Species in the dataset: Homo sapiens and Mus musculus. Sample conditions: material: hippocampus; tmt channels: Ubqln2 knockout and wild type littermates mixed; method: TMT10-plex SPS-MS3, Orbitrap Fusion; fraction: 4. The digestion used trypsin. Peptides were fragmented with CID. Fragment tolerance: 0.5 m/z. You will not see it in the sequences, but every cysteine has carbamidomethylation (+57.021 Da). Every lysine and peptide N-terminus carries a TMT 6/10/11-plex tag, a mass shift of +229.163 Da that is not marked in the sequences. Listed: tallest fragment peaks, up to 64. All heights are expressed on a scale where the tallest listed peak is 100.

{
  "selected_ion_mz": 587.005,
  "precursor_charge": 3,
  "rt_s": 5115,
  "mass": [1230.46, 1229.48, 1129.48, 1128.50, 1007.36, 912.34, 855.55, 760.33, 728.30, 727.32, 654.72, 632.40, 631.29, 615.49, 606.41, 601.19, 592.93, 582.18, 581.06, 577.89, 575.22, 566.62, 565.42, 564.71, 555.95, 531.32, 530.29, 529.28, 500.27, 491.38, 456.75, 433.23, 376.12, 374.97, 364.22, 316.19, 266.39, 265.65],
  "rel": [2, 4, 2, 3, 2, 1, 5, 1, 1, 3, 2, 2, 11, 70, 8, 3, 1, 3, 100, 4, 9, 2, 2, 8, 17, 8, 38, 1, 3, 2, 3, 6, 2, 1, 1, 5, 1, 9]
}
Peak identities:
433.23	y2 +GK
530.29	y3 +P
265.65	y3++
631.29	y4 +T
316.19	y4++
760.33	y5 +E
727.32	b5
855.55	b6 +Q
456.75	b7++ +G
500.27	b8++ +S
1128.50	b9 +E
1229.48	b10 +T
615.49	b10++
555.95	b9-H2O++
606.41	b10-H2O++
654.72	b11-H2O++
581.06	p-H2O+++
531.32	y3 isotope
632.40	y4 isotope
728.30	b5 isotope
1129.48	b9 isotope
1230.46	b10 isotope
Putative peptide: ELAALQGSETPGK (confidence 99%)
Monoisotopic mass: 1757.9929 Da | Intensity explained: 87% | Precursor neutral mass: 1757.993 Da | Residues the ladder does not order: E1-L5, G12-K13